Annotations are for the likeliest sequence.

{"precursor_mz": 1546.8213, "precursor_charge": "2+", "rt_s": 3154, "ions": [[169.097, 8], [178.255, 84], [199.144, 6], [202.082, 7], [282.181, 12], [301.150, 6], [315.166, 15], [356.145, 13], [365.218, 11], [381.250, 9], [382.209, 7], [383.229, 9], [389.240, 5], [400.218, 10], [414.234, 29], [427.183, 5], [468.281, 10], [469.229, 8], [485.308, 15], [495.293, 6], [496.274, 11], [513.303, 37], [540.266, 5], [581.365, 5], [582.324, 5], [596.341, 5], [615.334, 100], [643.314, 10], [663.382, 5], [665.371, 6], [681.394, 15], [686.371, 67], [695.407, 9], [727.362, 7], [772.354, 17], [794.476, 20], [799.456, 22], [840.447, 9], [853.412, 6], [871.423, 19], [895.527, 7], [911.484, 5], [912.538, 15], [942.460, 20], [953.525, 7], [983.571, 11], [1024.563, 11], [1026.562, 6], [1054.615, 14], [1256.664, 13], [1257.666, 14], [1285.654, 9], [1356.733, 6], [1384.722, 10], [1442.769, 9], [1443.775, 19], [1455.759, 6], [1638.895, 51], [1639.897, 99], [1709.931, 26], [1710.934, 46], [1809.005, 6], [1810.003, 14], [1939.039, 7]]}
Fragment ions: 389.240 [y3 +EIK], 615.334 [y5 +PE], 686.371 [y6 +A], 799.456 [y7 +L], 912.538 [y8 +L], 983.571 [y9 +A], 1054.615 [y10 +A], 1256.664 [y12 +SD], 1442.769 [y14 +SV], 1638.895 [y16 +PV], 1709.931 [y17 +A], 1809.005 [y18 +V], 199.144 [b2 +VV], 400.218 [b4 +SN], 513.303 [b5 +L], 681.394 [b7 +PA], 794.476 [b8 +I], 895.527 [b9 +T], 1026.562 [b10 +M], 382.209 [b4-H2O], 495.293 [b5-H2O], 496.274 [b5-NH3], 663.382 [b7-H2O], 485.308 [a5], 169.097 [int. PA], 202.082 [int. SN], 282.181 [int. LPA], 301.150 [int. VSN], 315.166 [int. SNL], 356.145 [int. PEE], 383.229 [int. PAIT], 414.234 [int. VSNL], 427.183 [int. APEE], 469.229 [int. PEEI], 643.314 [int. PAITME], 1257.666 [y12 M+1], 1639.897 [y16 M+1], 1710.934 [y17 M+1]
Best match: VVSNLPAITMEEVAPVSVSDAALLAPEEIK, confident
Mods: none
Mass error: -2.7 ppm
Intensity explained: 70%
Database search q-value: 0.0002
Organism: Homo sapiens
Measured neutral mass: 3091.628 Da

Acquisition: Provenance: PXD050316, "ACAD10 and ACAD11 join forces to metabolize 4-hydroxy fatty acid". The sample derives from Homo sapiens. The protease here was trypsin. The peptide ions were fragmented by HCD; the mass spectrometer was Orbitrap Fusion Lumos.